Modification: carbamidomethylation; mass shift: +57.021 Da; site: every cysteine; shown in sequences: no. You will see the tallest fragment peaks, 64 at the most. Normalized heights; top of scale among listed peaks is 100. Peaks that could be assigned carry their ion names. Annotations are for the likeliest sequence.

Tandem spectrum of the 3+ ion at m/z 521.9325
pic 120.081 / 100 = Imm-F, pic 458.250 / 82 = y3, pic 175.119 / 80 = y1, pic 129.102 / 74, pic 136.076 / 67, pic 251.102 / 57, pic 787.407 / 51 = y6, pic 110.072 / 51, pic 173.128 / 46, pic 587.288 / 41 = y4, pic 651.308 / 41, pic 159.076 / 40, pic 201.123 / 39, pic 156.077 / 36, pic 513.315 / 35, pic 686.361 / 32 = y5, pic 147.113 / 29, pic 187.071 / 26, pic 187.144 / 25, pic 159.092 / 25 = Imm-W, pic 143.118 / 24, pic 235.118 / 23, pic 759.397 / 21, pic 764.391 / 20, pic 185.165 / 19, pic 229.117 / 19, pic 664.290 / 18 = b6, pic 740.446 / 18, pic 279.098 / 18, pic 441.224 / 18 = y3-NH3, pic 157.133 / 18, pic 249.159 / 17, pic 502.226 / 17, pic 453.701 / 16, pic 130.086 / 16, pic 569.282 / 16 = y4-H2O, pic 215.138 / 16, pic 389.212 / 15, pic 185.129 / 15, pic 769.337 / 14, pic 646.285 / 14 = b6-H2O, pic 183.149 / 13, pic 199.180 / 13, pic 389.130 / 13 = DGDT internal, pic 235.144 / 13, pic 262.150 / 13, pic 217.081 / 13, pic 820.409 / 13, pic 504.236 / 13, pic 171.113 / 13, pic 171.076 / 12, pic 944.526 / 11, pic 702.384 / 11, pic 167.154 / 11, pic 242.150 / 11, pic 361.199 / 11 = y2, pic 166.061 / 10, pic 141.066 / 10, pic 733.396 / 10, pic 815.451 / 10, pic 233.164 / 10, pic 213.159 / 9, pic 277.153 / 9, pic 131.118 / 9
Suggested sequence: FKDGDTITVEPWR (confidence 0.99)
PTMs: none
Molecular formula: C71H106N18O22
Error: +1.8 ppm
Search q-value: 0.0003
Observed mass: 1562.776 Da

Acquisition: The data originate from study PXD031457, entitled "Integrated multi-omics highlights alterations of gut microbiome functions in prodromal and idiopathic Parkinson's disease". Recorded for this sample: organism: human gut metagenome; material: feces. The proteins had been digested by trypsin. The peptides were measured on Q Exactive HF.